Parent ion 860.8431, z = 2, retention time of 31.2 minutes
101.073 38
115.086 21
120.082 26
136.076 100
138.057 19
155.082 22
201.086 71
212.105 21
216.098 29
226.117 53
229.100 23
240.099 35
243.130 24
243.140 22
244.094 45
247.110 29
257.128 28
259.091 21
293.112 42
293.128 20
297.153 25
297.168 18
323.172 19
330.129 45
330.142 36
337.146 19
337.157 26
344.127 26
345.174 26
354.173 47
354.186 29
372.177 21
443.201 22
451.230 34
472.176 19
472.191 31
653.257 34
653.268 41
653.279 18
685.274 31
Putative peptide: AEELESYMDPMNEY, probability 90%
Chemical formula: C73H105N15O29S2
Calculated mass: 1719.6644 Da
Mass error: +4.2 ppm
Explained intensity: 31%
Bond coverage: 4 of 13
Source protein: 45 kDa calcium-binding protein (SDF4, Q9BRK5)
Residues: 300-313
Species: Homo sapiens
Measured neutral mass: 1719.672 Da
Order taken from the database: A1-E2, E5-D9, P10-Y14
Peak assignments:
136.076  Y immonium
201.086  b2
330.129  b3
293.112  y2-H2O
653.257  y5
472.191  internal PMNE
344.127  internal MDP
443.201  b4
372.177  internal EEL

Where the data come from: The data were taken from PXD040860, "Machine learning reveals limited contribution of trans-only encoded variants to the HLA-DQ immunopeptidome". The sample was taken from Homo sapiens. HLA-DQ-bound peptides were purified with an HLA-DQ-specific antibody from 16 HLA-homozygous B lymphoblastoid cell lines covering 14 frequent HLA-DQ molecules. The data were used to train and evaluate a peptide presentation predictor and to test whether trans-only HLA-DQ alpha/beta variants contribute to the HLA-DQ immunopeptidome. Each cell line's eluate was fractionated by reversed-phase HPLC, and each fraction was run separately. Sample conditions: run type: fraction series; strain: IHW09004; material: HLA-homozygous B lymphoblastoid cells; medium: RPMI with 15% fetal bovine serum and sodium pyruvate; extract: HLA-DQ-bound peptides (SPVL3 antibody affinity eluate); fraction: RP-HPLC fraction 24. No protease step here; the peptides were measured undigested. Instrument of acquisition: TripleTOF 5600.